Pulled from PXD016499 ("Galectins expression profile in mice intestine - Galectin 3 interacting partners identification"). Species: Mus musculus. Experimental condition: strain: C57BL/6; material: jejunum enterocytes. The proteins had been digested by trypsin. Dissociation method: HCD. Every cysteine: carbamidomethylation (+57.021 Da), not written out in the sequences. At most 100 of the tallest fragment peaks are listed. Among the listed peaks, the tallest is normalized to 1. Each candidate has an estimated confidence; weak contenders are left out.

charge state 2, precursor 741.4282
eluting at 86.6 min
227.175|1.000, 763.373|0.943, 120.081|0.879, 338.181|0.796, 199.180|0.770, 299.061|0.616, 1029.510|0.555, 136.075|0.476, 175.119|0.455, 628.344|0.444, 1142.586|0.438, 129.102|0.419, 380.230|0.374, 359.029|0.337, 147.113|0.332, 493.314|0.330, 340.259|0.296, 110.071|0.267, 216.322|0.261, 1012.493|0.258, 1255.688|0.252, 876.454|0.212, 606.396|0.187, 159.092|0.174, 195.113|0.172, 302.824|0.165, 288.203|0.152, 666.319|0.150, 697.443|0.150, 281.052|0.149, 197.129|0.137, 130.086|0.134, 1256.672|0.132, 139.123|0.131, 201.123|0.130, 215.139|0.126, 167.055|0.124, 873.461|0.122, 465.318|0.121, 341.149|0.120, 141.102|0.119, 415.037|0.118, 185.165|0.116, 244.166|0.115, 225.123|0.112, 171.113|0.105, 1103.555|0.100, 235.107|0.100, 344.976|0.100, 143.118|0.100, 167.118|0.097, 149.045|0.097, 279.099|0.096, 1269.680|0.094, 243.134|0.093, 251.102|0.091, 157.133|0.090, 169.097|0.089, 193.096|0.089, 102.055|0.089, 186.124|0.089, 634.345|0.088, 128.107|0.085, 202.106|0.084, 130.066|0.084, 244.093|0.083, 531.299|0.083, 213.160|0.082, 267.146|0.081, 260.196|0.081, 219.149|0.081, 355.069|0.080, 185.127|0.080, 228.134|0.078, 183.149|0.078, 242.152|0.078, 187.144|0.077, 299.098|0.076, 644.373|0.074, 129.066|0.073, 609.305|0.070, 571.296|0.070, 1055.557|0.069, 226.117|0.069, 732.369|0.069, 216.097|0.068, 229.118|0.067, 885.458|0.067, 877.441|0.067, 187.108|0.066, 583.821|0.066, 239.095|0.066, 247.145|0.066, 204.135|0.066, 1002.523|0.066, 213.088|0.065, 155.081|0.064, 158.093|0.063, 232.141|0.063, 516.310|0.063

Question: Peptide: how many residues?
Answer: A total of 13 residues.

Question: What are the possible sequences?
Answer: LLLIH(ox)LPGGVDYR (confidence 0.90)

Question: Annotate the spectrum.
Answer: 227.18 -> b2 | 763.37 -> y7 | 338.18 -> y2 | 199.18 -> a2 | 1029.51 -> y9 | 136.08 -> Y immonium | 175.12 -> y1 | 628.34 -> y11++ | 1142.59 -> y10 | 380.23 -> LIH(ox) internal | 493.31 -> LLIH(ox) internal | 340.26 -> b3 | 110.07 -> H immonium | 1255.69 -> y11 | 876.45 -> y8 | 606.40 -> b5 | 666.32 -> y6 | 279.10 -> DY internal | 251.10 -> DY-CO internal | 267.15 -> IH(ox) internal | 155.08 -> PG internal | 158.09 -> y1-NH3

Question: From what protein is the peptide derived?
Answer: Myosin XVB (Myo15b, I7HPW8), residues 2734 to 2746.

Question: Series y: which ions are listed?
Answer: y1, y2, y6, y7, y8, y9, y10 and y11.